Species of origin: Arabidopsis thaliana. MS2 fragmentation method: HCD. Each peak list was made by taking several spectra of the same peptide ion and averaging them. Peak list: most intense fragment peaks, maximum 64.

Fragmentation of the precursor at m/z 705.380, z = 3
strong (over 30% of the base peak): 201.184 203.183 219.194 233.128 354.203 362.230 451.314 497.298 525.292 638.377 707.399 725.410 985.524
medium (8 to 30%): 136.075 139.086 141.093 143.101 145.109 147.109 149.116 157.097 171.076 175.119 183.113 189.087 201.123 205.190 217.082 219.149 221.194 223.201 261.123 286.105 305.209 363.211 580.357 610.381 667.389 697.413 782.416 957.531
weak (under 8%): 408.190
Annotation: b2 = 525.292 | b4-H2O = 707.399 | b4 = 725.410 | b1 = 362.230 | b3 = 638.377 | a2 = 497.298 | y1 = 451.314 | internal PY-CO = 233.128 | b6 = 985.524 | Imm-Y = 136.075 | internal PY = 261.123 | a6 = 957.531 | y3 = 667.389 | a3 = 610.381 | internal TD = 217.082 | cleaved tag = 305.209 | internal IS-H2O = 183.113 | y4 = 782.416 | y2 = 580.357 | internal TD-CO = 189.087 | internal IS = 201.123 | a4 = 697.413 | internal PYF = 408.190
Peptide: (+304.21)-GYISPYFVTDSEK(+304.21), probability 99%
PTMs: an iTRAQ 8-plex tag on the N-terminus and an iTRAQ 8-plex tag on K13 | Molecular formula: C84[13C]14H148N20[15N]2O29 | Matched intensity: 64% | Cleavages seen: 9 of 12 | Order taken from the database: P5-Y6, F7-T9